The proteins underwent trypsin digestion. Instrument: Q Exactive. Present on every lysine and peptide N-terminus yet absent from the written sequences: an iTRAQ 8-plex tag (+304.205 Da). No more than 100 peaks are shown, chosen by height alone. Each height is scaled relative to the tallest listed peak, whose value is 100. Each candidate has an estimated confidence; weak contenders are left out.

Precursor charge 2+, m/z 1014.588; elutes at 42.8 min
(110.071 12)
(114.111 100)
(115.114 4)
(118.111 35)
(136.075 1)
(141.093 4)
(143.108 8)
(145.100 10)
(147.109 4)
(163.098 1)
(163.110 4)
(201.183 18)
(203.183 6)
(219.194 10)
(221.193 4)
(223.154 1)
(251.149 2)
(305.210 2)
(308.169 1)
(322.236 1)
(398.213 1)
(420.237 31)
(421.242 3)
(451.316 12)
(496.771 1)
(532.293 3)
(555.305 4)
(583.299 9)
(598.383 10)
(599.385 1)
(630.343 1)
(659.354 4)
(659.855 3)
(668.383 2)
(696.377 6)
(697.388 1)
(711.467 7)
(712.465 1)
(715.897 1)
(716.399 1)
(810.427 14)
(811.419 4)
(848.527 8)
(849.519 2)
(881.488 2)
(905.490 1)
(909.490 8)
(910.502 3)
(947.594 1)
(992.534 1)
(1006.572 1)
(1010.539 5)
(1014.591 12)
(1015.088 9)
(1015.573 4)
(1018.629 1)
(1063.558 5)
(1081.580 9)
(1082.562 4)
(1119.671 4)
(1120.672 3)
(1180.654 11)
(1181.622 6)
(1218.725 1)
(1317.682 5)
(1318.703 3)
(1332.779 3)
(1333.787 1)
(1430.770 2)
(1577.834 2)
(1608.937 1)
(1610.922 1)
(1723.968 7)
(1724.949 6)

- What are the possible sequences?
  * DYLNVTAVHLFK (confident, 99%)

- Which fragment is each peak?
  - 110.071: imm H
- 114.111: reporter
- 115.114: reporter
- 118.111: reporter
- 136.075: imm Y
- 223.154: HL-CO internal
- 251.149: HL internal
- 305.210: intact tag
- 308.169: AVH internal
- 398.213: HLF internal
- 420.237: b1
- 421.242: b1 isotope
- 451.316: y1
- 555.305: a2
- 583.299: b2
- 598.383: y2
- 599.385: y2 isotope
- 659.354: b9²⁺
- 659.855: b9²⁺ isotope
- 668.383: a3
- 696.377: b3
- 711.467: y3
- 712.465: y3 isotope
- 715.897: b10²⁺
- 716.399: b10²⁺ isotope
- 810.427: b4
- 848.527: y4
- 909.490: b5
- 947.594: y5
- 992.534: b6-H2O
- 1010.539: b6
- 1014.591: p²⁺
- 1015.088: p²⁺ isotope
- 1018.629: y6
- 1063.558: b7-H2O
- 1081.580: b7
- 1119.671: y7
- 1120.672: y7 isotope
- 1180.654: b8
- 1218.725: y8
- 1317.682: b9
- 1332.779: y9
- 1333.787: y9 isotope
- 1430.770: b10
- 1577.834: b11
- 1608.937: y11

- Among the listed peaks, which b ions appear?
  b1, b2, b3, b4, b5, b6, b7, b8, b9, b10 and b11.